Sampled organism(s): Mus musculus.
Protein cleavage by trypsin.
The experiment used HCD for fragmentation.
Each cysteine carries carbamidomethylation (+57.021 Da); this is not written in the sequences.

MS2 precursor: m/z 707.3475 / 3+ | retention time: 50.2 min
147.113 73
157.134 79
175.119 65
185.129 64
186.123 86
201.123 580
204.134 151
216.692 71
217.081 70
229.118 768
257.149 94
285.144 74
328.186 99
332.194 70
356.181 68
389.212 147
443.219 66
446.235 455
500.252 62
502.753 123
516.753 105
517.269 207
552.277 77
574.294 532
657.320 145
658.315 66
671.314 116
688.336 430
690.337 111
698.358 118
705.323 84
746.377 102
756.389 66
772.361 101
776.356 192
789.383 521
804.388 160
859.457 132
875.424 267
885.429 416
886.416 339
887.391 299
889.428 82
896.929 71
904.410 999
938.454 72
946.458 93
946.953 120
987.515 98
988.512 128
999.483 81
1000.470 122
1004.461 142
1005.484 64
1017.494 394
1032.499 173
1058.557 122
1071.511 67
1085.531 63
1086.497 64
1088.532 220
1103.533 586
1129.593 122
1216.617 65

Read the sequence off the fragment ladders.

At charge 3+, a precursor m/z of 707.3475 gives a neutral mass of 2119.021 Da.

The y ions, taken from the C-terminus, build up from water plus a proton (19.018):
y1 147.113: +128.095 = K
y2 204.134: +57.021 = G
y3 332.194: +128.060 = Q
y4 389.212: +57.018 = G
y5 446.235: +57.023 = G
y6 517.269: +71.034 = A
y7 574.294: +57.025 = G
y8 688.336: +114.042 = N
y9 789.383: +101.047 = T
y10 904.410: +115.027 = D
y11 1017.494: +113.084 = L/I
y12 1088.532: +71.038 = A
Last y ion to whole peptide (MH+): 1031.50 = an open gap

From a start of one proton (1.007), the b ions read from the N-terminal end:
b2 229.118: +228.111 = a gap that may be D + L/I, or E + V, or M + P (this step gives no order)
b3 328.186: +99.068 = V
b ion 756.389: +428.203 = an open gap
b ion 885.429: +129.040 = E
b ion 1032.499: +147.070 = F
b ion 1103.533: +71.034 = A
b ion 1216.617: +113.084 = L/I

That gives (228.111 Da)V(428.203 Da)EFALDTNGAGGQGK; these steps do not settle the rest. Leu and Ile weigh the same, so both are written L.

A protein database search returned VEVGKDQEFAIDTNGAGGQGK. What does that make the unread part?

- VE: calculated 228.111, observed 228.111
- GKDQ: calculated 428.202, observed 428.203
The whole peptide comes to 2119.018 Da, against 2119.021 measured.

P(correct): 0.99
Marked peaks: 147.113 [y1]; 157.134 [internal-AI-CO]; 185.129 [internal-AI]; 186.123 [y2-H2O]; 201.123 [a2]; 204.134 [y2]; 217.081 [internal-DT]; 229.118 [b2]; 328.186 [b3]; 332.194 [y3]; 389.212 [y4]; 443.219 [b8++]; 446.235 [y5]; 516.753 [b9++]; 517.269 [y6]; 574.294 [y7]; 657.320 [b12-H2O++]; 671.314 [y8-NH3]; 688.336 [y8]; 756.389 [b7]; 772.361 [y9-NH3]; 789.383 [y9]; 885.429 [b8]; 887.391 [y10-NH3]; 896.929 [y18++]; 904.410 [y10]; 946.458 [y19++]; 946.953 [y19++ M+1]; 999.483 [y11-H2O]; 1000.470 [y11-NH3]; 1017.494 [y11]; 1032.499 [b9]; 1071.511 [y12-NH3]; 1085.531 [b10-H2O]; 1088.532 [y12]; 1103.533 [b10]; 1216.617 [b11]